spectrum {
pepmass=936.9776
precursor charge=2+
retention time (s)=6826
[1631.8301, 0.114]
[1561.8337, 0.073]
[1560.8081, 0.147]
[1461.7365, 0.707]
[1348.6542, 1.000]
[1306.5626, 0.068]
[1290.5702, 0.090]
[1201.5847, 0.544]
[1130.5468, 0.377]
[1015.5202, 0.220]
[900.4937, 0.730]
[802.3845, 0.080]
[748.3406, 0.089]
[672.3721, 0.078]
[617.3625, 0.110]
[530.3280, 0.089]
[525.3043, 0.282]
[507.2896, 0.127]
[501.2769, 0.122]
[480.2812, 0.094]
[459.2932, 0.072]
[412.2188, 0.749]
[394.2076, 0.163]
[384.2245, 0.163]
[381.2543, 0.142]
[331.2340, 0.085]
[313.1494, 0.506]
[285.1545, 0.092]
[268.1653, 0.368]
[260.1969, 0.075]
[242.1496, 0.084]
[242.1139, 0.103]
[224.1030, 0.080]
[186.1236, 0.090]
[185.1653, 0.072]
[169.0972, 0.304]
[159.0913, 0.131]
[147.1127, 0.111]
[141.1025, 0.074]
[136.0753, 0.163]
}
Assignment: GSPAVIFADDPWSAQAIK
ID confidence: 99%
Next best: none close
Modifications: none
Precursor error: -0.6 ppm
Explained intensity: 87%
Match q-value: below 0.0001
Order taken from the database: G1-P3, P11-W12
Identified fragments: {"141.1025": "internal PA-28", "147.1127": "y(1)", "159.0913": "immonium W", "169.0972": "internal PA", "224.1030": "b(3)-18", "242.1139": "b(3)", "260.1969": "y(2)", "268.1653": "internal PAV", "285.1545": "a(4)", "313.1494": "b(4)", "331.2340": "y(3)", "384.2245": "a(5)", "394.2076": "b(5)-18", "412.2188": "b(5)", "459.2932": "y(4)", "507.2896": "b(6)-18", "525.3043": "b(6)", "530.3280": "y(5)", "617.3625": "y(6)", "672.3721": "b(7)", "900.4937": "y(8)", "1015.5202": "y(9)", "1130.5468": "y(10)", "1201.5847": "y(11)", "1348.6542": "y(12)", "1461.7365": "y(13)", "1560.8081": "y(14)", "1631.8301": "y(15)"}

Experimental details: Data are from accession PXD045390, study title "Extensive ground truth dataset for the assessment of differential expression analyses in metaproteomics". Proteins were subjected to digestion with trypsin. Acquired on Orbitrap Exploris 480 with HCD.